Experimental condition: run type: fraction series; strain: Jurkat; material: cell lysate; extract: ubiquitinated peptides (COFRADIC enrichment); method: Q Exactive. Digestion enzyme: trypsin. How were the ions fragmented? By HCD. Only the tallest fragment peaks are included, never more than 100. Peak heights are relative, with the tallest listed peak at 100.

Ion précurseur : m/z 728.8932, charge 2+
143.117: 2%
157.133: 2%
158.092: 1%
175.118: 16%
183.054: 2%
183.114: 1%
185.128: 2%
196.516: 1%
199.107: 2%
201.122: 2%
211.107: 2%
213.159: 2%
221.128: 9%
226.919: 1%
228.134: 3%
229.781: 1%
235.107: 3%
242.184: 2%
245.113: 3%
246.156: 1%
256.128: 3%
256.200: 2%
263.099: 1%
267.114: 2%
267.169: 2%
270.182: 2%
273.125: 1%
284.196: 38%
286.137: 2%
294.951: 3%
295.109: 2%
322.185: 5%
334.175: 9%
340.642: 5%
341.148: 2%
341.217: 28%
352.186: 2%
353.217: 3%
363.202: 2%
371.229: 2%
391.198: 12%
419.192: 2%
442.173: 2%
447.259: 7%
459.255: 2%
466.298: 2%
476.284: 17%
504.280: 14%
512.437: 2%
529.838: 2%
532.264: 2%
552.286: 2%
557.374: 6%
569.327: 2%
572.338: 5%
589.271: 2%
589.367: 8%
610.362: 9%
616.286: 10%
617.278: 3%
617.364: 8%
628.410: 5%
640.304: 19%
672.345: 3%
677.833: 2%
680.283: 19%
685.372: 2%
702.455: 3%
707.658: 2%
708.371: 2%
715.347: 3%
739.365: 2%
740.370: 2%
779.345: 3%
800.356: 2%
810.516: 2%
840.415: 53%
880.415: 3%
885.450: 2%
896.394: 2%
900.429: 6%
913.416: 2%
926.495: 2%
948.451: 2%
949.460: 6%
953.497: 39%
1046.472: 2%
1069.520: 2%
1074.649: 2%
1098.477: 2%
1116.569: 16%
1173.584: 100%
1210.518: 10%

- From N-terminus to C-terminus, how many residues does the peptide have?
  Residues: 13.

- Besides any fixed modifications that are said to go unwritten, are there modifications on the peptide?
  Yes. To report: acetylation on the N-terminus.

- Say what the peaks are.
  175.118 → y1 +R
246.156 → y2 +A
640.304 → y6
840.415 → y8 +IS
953.497 → y9 +L
1116.569 → y10 +Y
1173.584 → y11 +G
284.196 → b2 +[Acetyl]-LK
341.217 → b3 +G
504.280 → b4 +Y
617.364 → b5 +L
158.092 → y1-NH3
267.169 → b2-NH3
256.200 → a2
476.284 → a4
589.367 → a5
183.114 → int IS-H2O
201.122 → int IS
235.107 → int YA
334.175 → int GYL
371.229 → int LISG
447.259 → int GYLI

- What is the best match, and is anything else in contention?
  [Acetyl]-LKGYLISGSSYAR (prob. 95%); else LK[Acetyl]GYLISGSSYAR (prob. 5%)
The site of the modification is ambiguous.

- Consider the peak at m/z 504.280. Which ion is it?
  m/z: 504.280 | Ion: b4 | Description: the first 4 residues (LKGY), charge 1+

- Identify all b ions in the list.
  b2, b3, b4 and b5.

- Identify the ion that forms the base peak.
  m/z 1173.584 is labelled y11, which refers to the last 11 residues (GYLISGSSYAR), charge 1+.